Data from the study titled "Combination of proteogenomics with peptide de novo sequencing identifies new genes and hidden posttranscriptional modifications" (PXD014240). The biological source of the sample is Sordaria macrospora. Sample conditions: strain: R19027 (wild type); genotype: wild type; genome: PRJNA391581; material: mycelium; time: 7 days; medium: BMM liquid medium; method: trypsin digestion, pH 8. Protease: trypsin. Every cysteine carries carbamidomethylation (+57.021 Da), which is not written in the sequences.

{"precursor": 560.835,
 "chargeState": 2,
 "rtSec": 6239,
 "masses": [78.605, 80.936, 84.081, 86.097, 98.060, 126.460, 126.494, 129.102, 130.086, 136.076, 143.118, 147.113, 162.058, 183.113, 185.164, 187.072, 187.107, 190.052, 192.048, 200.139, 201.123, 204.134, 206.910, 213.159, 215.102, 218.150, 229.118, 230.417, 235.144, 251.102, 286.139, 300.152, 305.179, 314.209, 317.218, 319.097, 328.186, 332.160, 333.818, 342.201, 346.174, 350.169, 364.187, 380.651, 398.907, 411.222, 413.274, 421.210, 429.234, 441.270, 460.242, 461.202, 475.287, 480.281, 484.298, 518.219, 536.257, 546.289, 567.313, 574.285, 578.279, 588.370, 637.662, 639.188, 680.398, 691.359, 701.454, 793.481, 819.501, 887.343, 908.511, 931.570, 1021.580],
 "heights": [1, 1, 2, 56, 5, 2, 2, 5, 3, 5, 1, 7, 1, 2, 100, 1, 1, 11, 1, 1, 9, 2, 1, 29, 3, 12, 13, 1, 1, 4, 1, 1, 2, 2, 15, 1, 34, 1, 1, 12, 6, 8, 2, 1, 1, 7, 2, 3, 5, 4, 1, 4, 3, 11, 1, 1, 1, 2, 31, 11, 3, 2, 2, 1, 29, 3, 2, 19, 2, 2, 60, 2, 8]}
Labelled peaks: {"y1 +K": 147.113, "y2 +A": 218.150, "y3 +V": 317.218, "y4 +Y": 480.281, "y5 +S": 567.313, "y6 +I": 680.398, "y7 +L": 793.481, "y8 +D": 908.511, "b2 +VL": 213.159, "b3 +D": 328.186, "b4 +L": 441.270, "y1-H2O": 129.102, "y1-NH3": 130.086, "y2-H2O": 200.139, "y2-NH3": 201.123, "a2": 185.164, "a4": 413.274, "int. LD": 229.118, "int. SY": 251.102, "int. LIS": 314.209, "int. SYV-H2O": 332.160, "int. LDL": 342.201, "int. ISY-H2O": 346.174, "int. SYV": 350.169, "int. ISY": 364.187, "int. SYVA": 421.210, "int. DLIS": 429.234, "imm K-NH3": 84.081, "imm L/I": 86.097, "imm Y": 136.076}
Possible peptides:
#1 VLDLISYVAK, confident, 99%
PTMs: none; Elemental formula: C53H89N11O15; Calculated mass: 1119.6540 Da; Explained intensity: 82%; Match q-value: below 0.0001; From protein: Glyceraldehyde-3-phosphate dehydrogenase (GPD, Q8WZN0); Position in protein: 323-332; Residues whose order the peaks leave open: V1-L2